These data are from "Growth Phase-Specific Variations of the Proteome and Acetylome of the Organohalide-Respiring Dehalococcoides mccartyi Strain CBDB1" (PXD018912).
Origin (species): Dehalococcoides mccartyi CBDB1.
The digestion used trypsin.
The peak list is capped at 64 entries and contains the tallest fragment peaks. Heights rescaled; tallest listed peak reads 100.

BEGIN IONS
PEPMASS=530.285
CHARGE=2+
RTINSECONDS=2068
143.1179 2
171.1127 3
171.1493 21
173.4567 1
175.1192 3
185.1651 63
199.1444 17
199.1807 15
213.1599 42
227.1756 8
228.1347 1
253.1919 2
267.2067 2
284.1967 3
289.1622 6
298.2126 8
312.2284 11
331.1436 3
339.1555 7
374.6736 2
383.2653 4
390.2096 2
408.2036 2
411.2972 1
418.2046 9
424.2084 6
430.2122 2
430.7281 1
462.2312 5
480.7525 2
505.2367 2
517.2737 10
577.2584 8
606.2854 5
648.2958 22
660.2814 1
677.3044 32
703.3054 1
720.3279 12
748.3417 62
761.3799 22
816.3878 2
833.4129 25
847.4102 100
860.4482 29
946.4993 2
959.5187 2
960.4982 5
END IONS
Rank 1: VIVAC[Carbamidomethyl]VEGGR
ID confidence: firm
Mods: carbamidomethylation on C5
Chemical formula: C44H78N14O14S
Monoisotopic mass: 1058.5543 Da
Bonds covered: 8 of 9
Source protein: Ketol-acid reductoisomerase (NADP(+)) (ilvC, Q3ZXI2)
Location: 43-52
Protein's organism: Dehalococcoides mccartyi
Residues the ladder does not order: none
Matched peaks:
- 143.1179: int. VA-CO
- 171.1127: int. VA
- 175.1192: y(1)
- 185.1651: a(2)
- 213.1599: b(2)
- 284.1967: int. IVA
- 289.1622: y(3)
- 312.2284: b(3)
- 331.1436: int. VAC[Carbamidomethyl]
- 339.1555: y(6)^2
- 374.6736: y(7)^2
- 383.2653: b(4)
- 418.2046: y(4)
- 424.2084: y(8)^2
- 430.2122: int. VAC[Carbamidomethyl]V
- 480.7525: y(9)^2
- 517.2737: y(5)
- 660.2814: y(6)-NH3
- 677.3044: y(6)
- 748.3417: y(7)
- 847.4102: y(8)
- 960.4982: y(9)
Likely interfering peptide: VVVLADSAER [z=2] - b(2) 199.1444, b(3) 298.2126, b(4) 411.2972, y(4) 462.2312, y(5) 577.2584, y(6) 648.2958, y(7) 761.3799, y(8) 860.4482, y(9) 959.5187